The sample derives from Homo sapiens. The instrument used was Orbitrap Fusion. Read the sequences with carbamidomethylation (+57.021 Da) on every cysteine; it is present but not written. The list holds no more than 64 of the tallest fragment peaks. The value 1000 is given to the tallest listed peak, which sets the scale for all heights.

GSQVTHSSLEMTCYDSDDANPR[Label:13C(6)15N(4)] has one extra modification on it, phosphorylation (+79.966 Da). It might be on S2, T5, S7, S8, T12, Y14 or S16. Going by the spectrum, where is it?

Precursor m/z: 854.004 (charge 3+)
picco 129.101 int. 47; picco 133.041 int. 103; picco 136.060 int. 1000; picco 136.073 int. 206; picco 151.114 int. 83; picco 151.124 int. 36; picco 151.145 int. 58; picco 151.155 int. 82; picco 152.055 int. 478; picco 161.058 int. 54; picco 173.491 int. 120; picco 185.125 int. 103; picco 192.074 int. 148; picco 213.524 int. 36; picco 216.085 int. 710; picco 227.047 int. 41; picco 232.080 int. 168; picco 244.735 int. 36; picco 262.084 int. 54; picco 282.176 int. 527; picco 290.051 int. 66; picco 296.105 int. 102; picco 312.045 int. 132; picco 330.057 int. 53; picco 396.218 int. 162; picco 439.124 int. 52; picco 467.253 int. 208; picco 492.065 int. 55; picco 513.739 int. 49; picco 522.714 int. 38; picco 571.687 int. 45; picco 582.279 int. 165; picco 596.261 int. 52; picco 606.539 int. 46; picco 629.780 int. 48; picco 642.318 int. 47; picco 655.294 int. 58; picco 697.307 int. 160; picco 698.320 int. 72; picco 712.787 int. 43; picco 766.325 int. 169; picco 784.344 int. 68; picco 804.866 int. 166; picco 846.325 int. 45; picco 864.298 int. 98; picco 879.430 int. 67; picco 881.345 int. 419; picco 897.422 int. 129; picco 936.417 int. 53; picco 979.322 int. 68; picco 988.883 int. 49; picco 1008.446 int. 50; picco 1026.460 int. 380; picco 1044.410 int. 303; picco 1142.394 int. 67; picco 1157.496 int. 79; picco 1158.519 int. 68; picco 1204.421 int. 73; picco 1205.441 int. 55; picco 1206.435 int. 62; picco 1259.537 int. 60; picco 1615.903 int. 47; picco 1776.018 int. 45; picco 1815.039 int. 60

The modified site is S16, giving GSQVTHSSLEMTCYDS[Phospho]DDANPR[Label:13C(6)15N(4)]. y7 at 864.298 and y8 at 979.322 will fit S16 but will not fit Y14. Fits S16, not T12: y7 at 864.298, y8 at 979.322 and y9 at 1142.394. When tested against b9 at 897.422, b10 at 1026.460 and b11 at 1157.496, the placement at S16 holds and the placement at S8 does not.

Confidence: 0.98
Peak annotations: {"C(cam) immonium": 133.041, "Y immonium": 136.073, "y1": 185.125, "internal TC": 262.084, "y2": 282.176, "y3": 396.218, "internal CYD": 439.124, "y4": 467.253, "b10++": 513.739, "y9-H3PO4++": 522.714, "y9++": 571.687, "y5": 582.279, "b12++": 629.780, "b7": 697.307, "b7 isotope": 698.320, "b8-H2O": 766.325, "b8": 784.344, "y7": 864.298, "b9-H2O": 879.430, "y8-H3PO4": 881.345, "b9": 897.422, "y8": 979.322, "b10-H2O": 1008.446, "b10": 1026.460, "y9": 1142.394, "b11": 1157.496, "y10-H3PO4": 1204.421, "y10-H3PO4 isotope": 1205.441, "y10-H3PO4 2nd isotope": 1206.435}